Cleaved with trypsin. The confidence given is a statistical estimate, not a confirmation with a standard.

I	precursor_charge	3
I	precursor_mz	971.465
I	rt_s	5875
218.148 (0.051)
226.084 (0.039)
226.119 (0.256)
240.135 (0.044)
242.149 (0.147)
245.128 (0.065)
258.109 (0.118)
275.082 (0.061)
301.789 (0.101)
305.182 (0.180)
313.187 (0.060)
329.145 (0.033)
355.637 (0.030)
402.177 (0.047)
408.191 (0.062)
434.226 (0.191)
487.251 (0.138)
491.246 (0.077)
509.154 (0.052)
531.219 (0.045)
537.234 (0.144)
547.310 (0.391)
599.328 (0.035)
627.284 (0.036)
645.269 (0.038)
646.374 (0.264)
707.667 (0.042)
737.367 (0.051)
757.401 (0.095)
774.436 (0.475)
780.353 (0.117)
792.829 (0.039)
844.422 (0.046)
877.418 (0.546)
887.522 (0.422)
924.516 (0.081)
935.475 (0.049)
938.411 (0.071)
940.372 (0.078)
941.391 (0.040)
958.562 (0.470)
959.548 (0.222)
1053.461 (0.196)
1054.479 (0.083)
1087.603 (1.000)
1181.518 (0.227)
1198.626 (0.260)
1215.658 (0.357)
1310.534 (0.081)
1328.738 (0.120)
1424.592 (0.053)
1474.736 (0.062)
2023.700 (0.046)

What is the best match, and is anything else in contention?
DKPFYEC(+57.02)IQENC(+57.02)LQEAIQVLESAK
ID confidence: near certain, 99%
Also possible: none found

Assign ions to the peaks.
y10 1087.603, y7 774.436, y9 958.562, y8 887.522, y5 547.310, y11 1215.658, y6 646.374, y11-NH3 1198.626, b2-H2O 226.119, b9 1181.518, b8 1053.461, y4 434.226, y3 305.182, internal-IQ 242.149, internal-PFYE 537.234, y12 1328.738, internal-QE 258.109, b6 780.353, y7-NH3 757.401, b7 940.372, internal-PF 245.128, internal-PFY 408.191, internal-NC(+57.02) 275.082, a3 313.187, b11 1424.592, y2 218.148, internal-C(+57.02)IQ 402.177, internal-EC(+57.02)IQ 531.219, b12++ 792.829, y11-H2O++ 599.328, internal-QEA 329.145

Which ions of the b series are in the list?
b6, b7, b8, b9, b11 and b12.

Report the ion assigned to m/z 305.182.
Assignment for m/z 305.182: y3, i.e. the last 3 residues (SAK), charge 1+.